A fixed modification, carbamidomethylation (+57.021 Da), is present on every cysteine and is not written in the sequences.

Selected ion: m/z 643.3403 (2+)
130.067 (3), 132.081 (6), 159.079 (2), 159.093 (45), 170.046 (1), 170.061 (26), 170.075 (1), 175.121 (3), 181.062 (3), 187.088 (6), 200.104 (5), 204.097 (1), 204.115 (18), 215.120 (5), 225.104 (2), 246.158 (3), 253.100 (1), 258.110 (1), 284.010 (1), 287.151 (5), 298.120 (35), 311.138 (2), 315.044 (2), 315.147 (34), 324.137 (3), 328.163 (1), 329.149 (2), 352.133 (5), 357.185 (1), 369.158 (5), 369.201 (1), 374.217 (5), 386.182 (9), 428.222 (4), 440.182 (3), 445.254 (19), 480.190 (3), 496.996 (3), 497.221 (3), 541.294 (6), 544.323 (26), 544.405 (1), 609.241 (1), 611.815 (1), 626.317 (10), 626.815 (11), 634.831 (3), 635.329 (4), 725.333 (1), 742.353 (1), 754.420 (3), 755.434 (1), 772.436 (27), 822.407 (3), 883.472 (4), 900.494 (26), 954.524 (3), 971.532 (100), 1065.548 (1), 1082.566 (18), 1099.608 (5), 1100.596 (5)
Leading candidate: WQAQEVVAQAR (prob. 0.99)
Mods: none
Calculated monoisotopic mass: 1284.6575 Da
Explained intensity: 73%
From protein: Sialidase-2 (NEU2, Q9Y3R4)
Species: Homo sapiens
Order taken from the database: W1-Q2, E5-V6
Marked peaks: {"175.121": "y1", "246.158": "y2", "374.217": "y3", "445.254": "y4", "544.323": "y5", "772.436": "y7", "900.494": "y8", "971.532": "y9", "315.147": "b2", "386.182": "b3", "742.353": "b6", "754.420": "y7-H2O", "883.472": "y8-NH3", "1082.566": "y10-NH3", "541.294": "y10-H2O^2+", "298.120": "b2-NH3", "369.158": "b3-NH3", "497.221": "b4-NH3", "725.333": "b6-NH3", "287.151": "a2", "634.831": "p-NH3^2+", "200.104": "int(QA)", "258.110": "int(QE)", "311.138": "int(AQE-H2O)", "328.163": "int(QAQ)", "329.149": "int(AQE)", "159.093": "Imm-W", "635.329": "p-NH3^2+ iso1"}

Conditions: This sample is of Homo sapiens origin. The fragmentation method was HCD.